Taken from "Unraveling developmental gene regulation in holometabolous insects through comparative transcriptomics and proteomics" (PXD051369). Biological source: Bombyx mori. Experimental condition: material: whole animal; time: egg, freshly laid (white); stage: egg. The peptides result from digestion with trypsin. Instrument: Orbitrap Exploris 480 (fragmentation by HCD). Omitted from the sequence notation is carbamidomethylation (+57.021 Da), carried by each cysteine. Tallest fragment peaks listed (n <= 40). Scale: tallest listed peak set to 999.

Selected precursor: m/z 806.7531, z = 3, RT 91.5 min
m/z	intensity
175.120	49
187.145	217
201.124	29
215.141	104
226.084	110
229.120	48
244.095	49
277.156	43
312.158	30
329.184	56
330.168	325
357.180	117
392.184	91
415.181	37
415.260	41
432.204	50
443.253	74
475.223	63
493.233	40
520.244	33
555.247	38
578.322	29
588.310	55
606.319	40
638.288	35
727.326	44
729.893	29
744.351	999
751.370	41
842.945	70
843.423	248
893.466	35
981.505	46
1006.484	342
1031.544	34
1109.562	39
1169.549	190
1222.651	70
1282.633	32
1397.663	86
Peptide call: (+42.01)-SNLYLTPEHVLQGGYHHAALR (secure, 99%)
Calculated mass: 2417.2240 Da
Precursor mass error: +5.6 ppm
Backbone bonds with an ion: 10 of 20
Precursor neutral mass: 2417.237 Da
Fragment assignments:
* 357.180 = b3
* 226.084 = b2-H2O
* 1222.651 = y11
* 842.945 = y15²⁺
* 329.184 = a3
* 244.095 = b2
* 175.120 = y1
* 981.505 = y9
* 1109.562 = y10
* 893.466 = y16²⁺
* 1031.544 = y18²⁺
* 520.244 = b4
* 729.893 = y13²⁺
Likely co-fragmented peptide: TIDLYYVPGSAPCR (2+, m/z 806.40): b2 215.141, b3 330.168, y3 432.204, b4 443.253, b5 606.319, y7 744.351, y8 843.423, y9 1006.484, y10 1169.549, y11 1282.633, y12 1397.663